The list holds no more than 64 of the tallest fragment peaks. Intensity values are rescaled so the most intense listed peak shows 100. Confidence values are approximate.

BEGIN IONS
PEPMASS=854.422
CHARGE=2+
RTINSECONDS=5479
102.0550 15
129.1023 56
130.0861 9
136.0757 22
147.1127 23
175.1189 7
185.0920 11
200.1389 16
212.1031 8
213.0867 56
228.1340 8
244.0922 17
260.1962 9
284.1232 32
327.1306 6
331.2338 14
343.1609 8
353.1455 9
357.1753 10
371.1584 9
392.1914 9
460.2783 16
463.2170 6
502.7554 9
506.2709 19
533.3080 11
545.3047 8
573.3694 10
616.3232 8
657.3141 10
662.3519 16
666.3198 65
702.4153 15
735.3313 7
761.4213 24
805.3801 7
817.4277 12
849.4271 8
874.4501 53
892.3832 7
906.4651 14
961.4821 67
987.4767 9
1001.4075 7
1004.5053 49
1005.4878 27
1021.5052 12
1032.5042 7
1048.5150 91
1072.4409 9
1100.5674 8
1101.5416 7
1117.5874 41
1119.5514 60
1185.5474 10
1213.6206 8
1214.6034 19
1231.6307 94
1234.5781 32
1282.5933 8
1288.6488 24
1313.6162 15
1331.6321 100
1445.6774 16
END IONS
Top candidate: GAYGAGPLN[+0.9840]GTELPAYR, fairly confident
Modifications: deamidation on N9
Elemental formula: C76H114N20O25
Calculated monoisotopic mass: 1706.8264 Da
Explained intensity: 20%
Bond coverage: 6 of 16
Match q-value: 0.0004
Residues whose order the peaks leave open: G1-A5, P7-L8, G10-L13, P14-Y16
Peak assignments: 102.0550 immonium E, 136.0757 immonium Y, 175.1189 y1, 392.1914 y3-NH3, 506.2709 y4, 616.3232 y11²⁺, 906.4651 y8, 1021.5052 y9, 1072.4409 b12-NH3, 1185.5474 b13-NH3, 1213.6206 y11-H2O, 1214.6034 y11-NH3, 1231.6307 y11, 1282.5933 b14-NH3, 1288.6488 y12

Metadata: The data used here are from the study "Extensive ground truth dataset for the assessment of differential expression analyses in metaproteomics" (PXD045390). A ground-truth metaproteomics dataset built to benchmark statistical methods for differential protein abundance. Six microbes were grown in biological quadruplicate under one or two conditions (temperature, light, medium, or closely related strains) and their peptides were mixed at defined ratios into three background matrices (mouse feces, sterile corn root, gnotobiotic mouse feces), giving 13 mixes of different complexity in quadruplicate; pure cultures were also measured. Digestion: trypsin. Fragmentation by HCD; spectra measured on Orbitrap Exploris 480.